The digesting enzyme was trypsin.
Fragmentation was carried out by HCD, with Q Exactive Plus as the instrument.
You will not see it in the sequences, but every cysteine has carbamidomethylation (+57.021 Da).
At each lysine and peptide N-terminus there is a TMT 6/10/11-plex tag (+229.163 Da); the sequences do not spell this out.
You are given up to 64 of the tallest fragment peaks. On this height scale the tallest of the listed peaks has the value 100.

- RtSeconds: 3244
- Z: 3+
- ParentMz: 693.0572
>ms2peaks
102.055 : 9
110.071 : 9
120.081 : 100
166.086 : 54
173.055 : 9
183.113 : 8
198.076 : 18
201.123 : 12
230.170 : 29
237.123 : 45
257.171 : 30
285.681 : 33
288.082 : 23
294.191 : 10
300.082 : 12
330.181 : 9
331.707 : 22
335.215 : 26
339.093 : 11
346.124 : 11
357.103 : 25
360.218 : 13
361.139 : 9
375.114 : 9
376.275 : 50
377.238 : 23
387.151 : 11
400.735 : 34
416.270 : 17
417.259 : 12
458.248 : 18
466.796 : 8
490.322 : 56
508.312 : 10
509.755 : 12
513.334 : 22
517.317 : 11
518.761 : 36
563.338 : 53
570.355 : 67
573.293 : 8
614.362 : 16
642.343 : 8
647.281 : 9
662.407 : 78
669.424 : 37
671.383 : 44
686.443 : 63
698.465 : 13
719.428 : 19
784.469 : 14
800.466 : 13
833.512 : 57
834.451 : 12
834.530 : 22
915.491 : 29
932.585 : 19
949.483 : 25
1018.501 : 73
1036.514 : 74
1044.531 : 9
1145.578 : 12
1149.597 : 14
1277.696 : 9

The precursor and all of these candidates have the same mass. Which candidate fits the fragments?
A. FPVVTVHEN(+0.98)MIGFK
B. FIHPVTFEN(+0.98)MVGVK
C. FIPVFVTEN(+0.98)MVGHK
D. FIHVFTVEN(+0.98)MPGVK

C = FIPVFVTEN(+0.98)MVGHK. b and y ions matched to peaks: 2 for A, 3 for B, 20 for C and 3 for D.

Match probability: 99%
Peaks accounted for:
102.055  immonium E
110.071  immonium H
120.081  immonium F
183.113  internal VT-H2O
201.123  internal VT
230.170  intact tag
257.171  y2++
285.681  y3++
335.215  y4++
346.124  internal TEN(+0.98)
376.275  y1
377.238  b1
400.735  y5++
458.248  y6++
490.322  b2
513.334  y2
570.355  y3
573.293  y8++
669.424  y4
686.443  b4
800.466  y5
833.512  b5
915.491  y6
932.585  b6
1044.531  y7
1145.578  y8
1277.696  b9